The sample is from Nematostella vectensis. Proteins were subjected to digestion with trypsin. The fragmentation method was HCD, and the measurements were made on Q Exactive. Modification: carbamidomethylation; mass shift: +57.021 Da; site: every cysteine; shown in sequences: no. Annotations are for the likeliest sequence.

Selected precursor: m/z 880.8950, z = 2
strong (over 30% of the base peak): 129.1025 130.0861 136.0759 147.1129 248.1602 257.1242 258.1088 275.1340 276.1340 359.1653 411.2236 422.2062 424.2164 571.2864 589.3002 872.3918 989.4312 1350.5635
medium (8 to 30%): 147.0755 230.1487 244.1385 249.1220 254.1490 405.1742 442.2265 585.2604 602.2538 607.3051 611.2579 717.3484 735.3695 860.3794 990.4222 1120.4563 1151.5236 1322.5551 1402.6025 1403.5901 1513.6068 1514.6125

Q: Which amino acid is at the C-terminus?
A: Lysine, symbol K.

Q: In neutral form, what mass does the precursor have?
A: M = (m/z − 1.00728) × 2 = 1759.775 Da.

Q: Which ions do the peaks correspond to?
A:
- y1, 147.11
- y2, 248.16
- y3, 411.22
- y11, 1402.60
- b2, 244.14
- b3, 359.17
- b5, 585.26
- b7, 860.38
- b8, 989.43
- b9, 1120.46
- b10++, 611.26
- b11, 1350.56
- b12, 1513.61
- y1-H2O, 129.10
- y1-NH3, 130.09
- y2-H2O, 230.15
- b10-H2O++, 602.25
- a11, 1322.56
- parent-NH3++, 872.39
- QE internal, 258.11
- FQ internal, 276.13
- EFQ internal, 405.17
- immonium Y, 136.08
- b12 iso1, 1514.61

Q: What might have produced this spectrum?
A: SRDPEFQEMTEYTK
Confidence: secure, 99%

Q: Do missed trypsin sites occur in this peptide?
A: 1 (after R2).

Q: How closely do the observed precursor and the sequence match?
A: Since the calculated m/z is 880.8934, the error works out to +1.8 ppm.

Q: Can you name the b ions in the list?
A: b2, b3, b5, b7, b8, b9, b10, b11 and b12.

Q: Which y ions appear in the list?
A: y1, y2, y3 and y11.